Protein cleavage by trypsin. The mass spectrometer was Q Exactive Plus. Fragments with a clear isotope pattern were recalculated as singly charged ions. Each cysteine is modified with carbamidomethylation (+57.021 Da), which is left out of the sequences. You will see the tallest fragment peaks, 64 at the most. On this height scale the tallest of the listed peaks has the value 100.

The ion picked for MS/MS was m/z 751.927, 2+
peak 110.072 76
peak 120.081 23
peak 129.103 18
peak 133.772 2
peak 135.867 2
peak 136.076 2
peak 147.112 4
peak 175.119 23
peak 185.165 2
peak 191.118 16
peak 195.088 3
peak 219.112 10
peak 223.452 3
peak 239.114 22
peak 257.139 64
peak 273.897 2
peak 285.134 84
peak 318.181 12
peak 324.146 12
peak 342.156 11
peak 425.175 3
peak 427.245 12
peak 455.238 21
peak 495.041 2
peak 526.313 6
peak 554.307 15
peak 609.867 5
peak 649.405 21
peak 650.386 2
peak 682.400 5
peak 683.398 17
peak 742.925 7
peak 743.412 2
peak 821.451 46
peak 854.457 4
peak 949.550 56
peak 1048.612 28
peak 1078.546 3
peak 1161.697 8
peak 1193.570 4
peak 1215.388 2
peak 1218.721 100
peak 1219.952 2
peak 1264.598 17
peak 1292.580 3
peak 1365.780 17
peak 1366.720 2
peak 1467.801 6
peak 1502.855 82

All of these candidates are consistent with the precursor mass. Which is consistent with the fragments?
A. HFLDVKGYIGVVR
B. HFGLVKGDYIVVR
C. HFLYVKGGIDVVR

B

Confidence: confident, 99%
Assignments: 110.072 [imm. H], 120.081 [imm. F], 136.076 [imm. Y], 175.119 [y_1], 257.139 [a_2], 285.134 [b_2], 318.181 [internal-FGL], 324.146 [b_3-H2O], 342.156 [b_3], 427.245 [a_4], 455.238 [b_4], 526.313 [a_5], 554.307 [b_5], 609.867 [y_11²⁺], 649.405 [y_5], 682.400 [b_6], 683.398 [y_12²⁺], 742.925 [p-H2O²⁺], 743.412 [p-NH3²⁺], 821.451 [y_7], 854.457 [b_8], 949.550 [y_8], 1048.612 [y_9], 1161.697 [y_10], 1218.721 [y_11], 1365.780 [y_12], 1502.855 [p]